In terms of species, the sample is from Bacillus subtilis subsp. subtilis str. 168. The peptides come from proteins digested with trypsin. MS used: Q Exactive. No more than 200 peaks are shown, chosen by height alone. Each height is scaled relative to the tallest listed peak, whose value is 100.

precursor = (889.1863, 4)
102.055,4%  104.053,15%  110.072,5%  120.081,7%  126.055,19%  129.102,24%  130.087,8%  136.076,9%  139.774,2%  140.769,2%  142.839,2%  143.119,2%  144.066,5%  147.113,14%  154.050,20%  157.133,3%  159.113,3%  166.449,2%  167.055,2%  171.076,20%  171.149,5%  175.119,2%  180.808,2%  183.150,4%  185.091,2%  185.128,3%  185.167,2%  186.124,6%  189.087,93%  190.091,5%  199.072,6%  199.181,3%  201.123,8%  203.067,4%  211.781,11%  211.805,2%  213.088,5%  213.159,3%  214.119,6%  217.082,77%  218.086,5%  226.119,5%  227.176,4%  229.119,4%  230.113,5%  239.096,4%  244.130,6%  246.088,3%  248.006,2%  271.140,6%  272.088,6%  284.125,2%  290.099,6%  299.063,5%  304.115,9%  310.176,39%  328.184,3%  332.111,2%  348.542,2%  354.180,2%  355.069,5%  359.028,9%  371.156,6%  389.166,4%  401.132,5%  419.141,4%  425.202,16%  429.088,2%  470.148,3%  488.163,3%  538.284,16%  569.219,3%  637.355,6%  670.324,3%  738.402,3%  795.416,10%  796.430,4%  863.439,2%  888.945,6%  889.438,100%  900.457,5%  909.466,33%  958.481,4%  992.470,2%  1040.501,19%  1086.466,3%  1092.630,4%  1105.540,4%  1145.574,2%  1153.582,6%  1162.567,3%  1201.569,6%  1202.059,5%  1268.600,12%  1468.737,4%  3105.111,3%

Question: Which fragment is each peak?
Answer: 147.11 = y1; 310.18 = y2; 425.20 = y3; 538.28 = y4; 637.36 = y5; 738.40 = y6; 795.42 = y7; 909.47 = y8; 1040.50 = y9; 1153.58 = y10; 1268.60 = y11; 1468.74 = y13; 863.44 = y15(2+); 217.08 = b2; 304.12 = b3; 419.14 = b4; 129.10 = y1-H2O; 130.09 = y1-NH3; 199.07 = b2-H2O; 401.13 = b4-H2O; 488.16 = b5-H2O; 189.09 = a2; 201.12 = TV internal; 203.07 = SD internal; 213.16 = VL internal; 229.12 = LD internal; 244.13 = DK internal; 246.09 = MN internal; 272.09 = SDS-H2O internal; 290.10 = SDS internal; 328.18 = LVD internal; 332.11 = ESD internal; 389.17 = SDSV internal; 102.06 = imm E; 104.05 = imm M; 110.07 = imm H; 120.08 = imm F; 136.08 = imm Y; 190.09 = a2 M+1; 218.09 = b2 M+1

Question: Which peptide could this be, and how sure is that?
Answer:
#1 SESDSVFNQHGITVLVDKESLDIMNGTVIDYK	99%